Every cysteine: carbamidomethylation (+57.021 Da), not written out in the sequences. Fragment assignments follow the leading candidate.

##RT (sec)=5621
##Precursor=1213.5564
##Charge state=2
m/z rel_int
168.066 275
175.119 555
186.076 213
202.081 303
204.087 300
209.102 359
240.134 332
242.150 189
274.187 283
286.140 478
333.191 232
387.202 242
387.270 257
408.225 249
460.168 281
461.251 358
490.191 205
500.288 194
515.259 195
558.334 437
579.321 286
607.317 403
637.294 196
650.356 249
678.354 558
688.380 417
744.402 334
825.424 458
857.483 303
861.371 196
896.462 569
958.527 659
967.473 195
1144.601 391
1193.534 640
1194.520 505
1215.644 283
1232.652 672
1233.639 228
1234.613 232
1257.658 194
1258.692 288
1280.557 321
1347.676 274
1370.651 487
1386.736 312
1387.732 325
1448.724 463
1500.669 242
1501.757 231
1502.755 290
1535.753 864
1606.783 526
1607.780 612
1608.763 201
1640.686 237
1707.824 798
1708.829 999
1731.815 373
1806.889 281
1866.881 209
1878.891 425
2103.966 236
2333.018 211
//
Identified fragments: 175.119 -> y1; 274.187 -> y2; 387.270 -> y3; 688.380 -> y5; 1232.652 -> y10; 1347.676 -> y11; 1448.724 -> y12; 1535.753 -> y13; 1606.783 -> y14; 1707.824 -> y15; 1806.889 -> y16; 202.081 -> b2; 460.168 -> b4; 1607.780 -> y14 iso1; 1708.829 -> y15 iso1
Rank 1: SNEECVTASTDGTCIIWDLVR
Match confidence: 0.99
Mods: only the fixed ones
Formula: C100H160N28O38S2
Calculated mass: 2425.0890 Da
Explained intensity: 33%
Backbone bonds with an ion: 13 of 20
Observed mass: 2425.098 Da

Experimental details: The specimen is from Ovis aries. Experimental condition: strain: hair sheep. Cleavage enzyme: trypsin. MS used: Q Exactive Plus.